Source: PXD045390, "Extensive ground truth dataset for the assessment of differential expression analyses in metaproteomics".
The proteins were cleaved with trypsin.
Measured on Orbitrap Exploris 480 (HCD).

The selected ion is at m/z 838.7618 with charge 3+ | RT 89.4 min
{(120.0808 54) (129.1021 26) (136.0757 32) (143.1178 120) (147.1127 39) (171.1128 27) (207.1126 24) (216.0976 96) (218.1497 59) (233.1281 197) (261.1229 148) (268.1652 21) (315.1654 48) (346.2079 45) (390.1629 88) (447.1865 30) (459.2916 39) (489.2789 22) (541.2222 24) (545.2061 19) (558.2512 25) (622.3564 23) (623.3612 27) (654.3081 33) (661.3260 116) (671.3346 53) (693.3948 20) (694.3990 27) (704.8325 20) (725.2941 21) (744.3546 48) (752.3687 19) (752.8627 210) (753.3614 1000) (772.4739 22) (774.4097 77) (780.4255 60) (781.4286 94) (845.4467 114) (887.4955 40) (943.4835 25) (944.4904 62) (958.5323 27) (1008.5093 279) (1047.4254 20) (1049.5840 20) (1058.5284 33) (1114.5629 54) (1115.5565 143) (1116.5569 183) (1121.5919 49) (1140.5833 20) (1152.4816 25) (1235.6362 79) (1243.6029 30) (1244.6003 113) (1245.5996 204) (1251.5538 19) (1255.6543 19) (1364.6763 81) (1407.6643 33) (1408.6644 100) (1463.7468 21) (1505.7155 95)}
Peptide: FSGGTSGLSIGHASPEAAN(+0.98)GGTIGLVR
Conf.: tentative
Neutral mass: 2513.264 Da
What each peak is: 772.4739 is y8; 887.4955 is y9; 958.5323 is y10; 1255.6543 is y13; 1140.5833 is y25^2; 207.1126 is a2; 120.0808 is immonium F